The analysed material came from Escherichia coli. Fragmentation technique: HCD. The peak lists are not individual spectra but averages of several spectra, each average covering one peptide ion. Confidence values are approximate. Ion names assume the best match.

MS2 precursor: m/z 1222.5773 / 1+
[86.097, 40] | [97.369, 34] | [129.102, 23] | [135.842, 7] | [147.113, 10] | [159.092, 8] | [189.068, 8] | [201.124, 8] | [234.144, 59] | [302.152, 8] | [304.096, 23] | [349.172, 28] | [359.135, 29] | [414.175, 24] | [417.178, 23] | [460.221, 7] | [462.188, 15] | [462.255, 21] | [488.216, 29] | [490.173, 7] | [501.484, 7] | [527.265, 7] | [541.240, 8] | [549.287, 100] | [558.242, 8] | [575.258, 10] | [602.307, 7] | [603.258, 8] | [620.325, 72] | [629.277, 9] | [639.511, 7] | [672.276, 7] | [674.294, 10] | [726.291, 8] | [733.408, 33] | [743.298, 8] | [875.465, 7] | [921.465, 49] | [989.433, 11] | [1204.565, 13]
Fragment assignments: y1 +K 147.113 | y2 +S 234.144 | y3 +D 349.172 | y4 +L 462.255 | y5 +S 549.287 | y6 +A 620.325 | y7 +L 733.408 | y9 +GM 921.465 | b3 +WDG 359.135 | b4 +M 490.173 | b5 +L 603.258 | b6 +A 674.294 | b9 +SLD 989.433 | y1-H2O 129.102 | y6-H2O 602.307 | a5 575.258 | parent-H2O 1204.565 | GM internal 189.068 | SL internal 201.124 | GML internal 302.152 | DGM internal 304.096 | DGML internal 417.178 | immonium L/I 86.097 | immonium W 159.092
Possible peptides:
#1 WDGMLASLDSK	99%
Modifications: none; Formula: C53H83N13O18S; Calculated mass: 1221.5700 Da; Intensity explained: 76%; Bonds covered: 9 of 10; Protein match: L-cystine-binding protein TcyJ (tcyJ, P0AEM9); Position in protein: 89-99; Species: Escherichia coli